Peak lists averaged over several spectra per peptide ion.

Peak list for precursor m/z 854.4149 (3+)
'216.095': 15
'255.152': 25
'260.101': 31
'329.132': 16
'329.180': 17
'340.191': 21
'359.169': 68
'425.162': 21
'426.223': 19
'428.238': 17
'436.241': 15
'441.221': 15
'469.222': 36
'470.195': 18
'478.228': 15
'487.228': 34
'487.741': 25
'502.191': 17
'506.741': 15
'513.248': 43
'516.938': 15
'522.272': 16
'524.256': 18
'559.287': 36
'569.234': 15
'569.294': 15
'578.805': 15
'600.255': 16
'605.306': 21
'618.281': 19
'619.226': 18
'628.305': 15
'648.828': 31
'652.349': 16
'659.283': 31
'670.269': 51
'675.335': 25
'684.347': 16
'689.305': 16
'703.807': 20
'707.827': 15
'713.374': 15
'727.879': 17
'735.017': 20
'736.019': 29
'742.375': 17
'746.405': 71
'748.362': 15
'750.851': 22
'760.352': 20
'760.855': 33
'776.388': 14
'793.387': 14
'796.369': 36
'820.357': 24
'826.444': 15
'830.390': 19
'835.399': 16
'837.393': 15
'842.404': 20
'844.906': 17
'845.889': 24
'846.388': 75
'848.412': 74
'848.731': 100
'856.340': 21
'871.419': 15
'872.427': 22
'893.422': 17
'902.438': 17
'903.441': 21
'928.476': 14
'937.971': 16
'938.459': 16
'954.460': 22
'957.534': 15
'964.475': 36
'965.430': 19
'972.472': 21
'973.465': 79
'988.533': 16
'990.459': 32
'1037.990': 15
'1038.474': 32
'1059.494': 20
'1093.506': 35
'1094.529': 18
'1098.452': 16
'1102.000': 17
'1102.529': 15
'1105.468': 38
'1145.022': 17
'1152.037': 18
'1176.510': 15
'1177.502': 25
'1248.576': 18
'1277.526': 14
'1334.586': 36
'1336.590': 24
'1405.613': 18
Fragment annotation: 559.29 [y4]; 903.44 [y7 +SQE]; 990.46 [y8 +S]; 1105.47 [y9 +D]; 1176.51 [y10 +A]; 1334.59 [y12 +SA]; 1405.61 [y13 +A]; 845.89 [y16²⁺ +TAL]; 902.44 [y17²⁺ +L]; 937.97 [y18²⁺ +A]; 973.47 [y19²⁺ +A]; 1037.99 [y20²⁺ +E]; 1102.00 [y21²⁺ +Q]; 735.02 [y21³⁺]; 260.10 [b2 +QM]; 359.17 [b3 +V]; 487.23 [b4 +Q]; 871.42 [b8]; 972.47 [b9 +T]; 659.28 [y12-NH3²⁺]; 750.85 [y14-H2O²⁺]; 837.39 [y16-NH3²⁺]; 893.42 [y17-H2O²⁺]; 964.48 [y19-H2O²⁺]; 1093.51 [y21-NH3²⁺]; 469.22 [b4-H2O]; 470.20 [b4-NH3]; 670.27 [b6-NH3]; 954.46 [b9-H2O]; 848.41 [precursor-H2O³⁺]; 848.73 [precursor-NH3³⁺]; 216.10 [int. SQ]; 938.46 [y18²⁺ isotope]; 1038.47 [y20²⁺ isotope]
Ranking: {"QMVQEAALTALASAADSSQEHFQK": 0.99}
Mods: none; Intensity explained: 44%; Bond coverage: 15 of 23; Order not fixed by the main ion series: Q1-M2, A10-L11, S13-A14, S18-E20, H21-K24

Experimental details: The analysed material came from Zea mays. The peptide ions were fragmented by CID.